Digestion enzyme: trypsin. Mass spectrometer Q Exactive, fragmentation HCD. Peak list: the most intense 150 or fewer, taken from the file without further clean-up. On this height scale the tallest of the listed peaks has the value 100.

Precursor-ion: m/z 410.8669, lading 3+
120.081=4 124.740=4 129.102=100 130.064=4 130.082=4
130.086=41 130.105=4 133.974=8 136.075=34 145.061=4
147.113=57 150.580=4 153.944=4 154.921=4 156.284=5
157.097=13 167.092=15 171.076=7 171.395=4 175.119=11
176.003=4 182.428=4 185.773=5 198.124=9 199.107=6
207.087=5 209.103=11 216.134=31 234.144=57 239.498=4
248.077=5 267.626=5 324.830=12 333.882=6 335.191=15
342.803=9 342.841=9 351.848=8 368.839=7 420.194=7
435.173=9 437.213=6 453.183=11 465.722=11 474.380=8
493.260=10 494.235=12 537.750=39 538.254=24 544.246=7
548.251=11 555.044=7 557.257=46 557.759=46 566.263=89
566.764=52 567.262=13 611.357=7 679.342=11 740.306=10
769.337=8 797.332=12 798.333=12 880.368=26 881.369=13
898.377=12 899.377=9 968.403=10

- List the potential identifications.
    VGSGGH(+57.02)WSATSK, probability 0.90

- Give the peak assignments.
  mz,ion
129.10,a(2)
130.09,y(1)-NH3
145.06,int. GS
147.11,y(1)
157.10,b(2)
216.13,a(3)
234.14,y(2)
267.63,b(6)-H2O++
335.19,y(3)
437.21,y(7)++
465.72,y(8)++
493.26,y(5)
494.24,y(9)++
537.75,y(10)++
538.25,y(10)++ isotope
557.26,y(11)-H2O++
557.76,y(11)-H2O++ isotope
566.26,y(11)++
566.76,y(11)++ isotope
567.26,y(11)++ 2nd isotope
679.34,y(6)

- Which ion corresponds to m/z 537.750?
  The peak at m/z 537.750 is the ion y(10)++, which here means the last 10 residues (SGGHWSATSK), charge 2+.

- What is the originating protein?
  Phosphatidylethanolamine N-methyltransferase (CHO2, P05374), residues 708 to 719.

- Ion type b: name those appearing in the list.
  b2.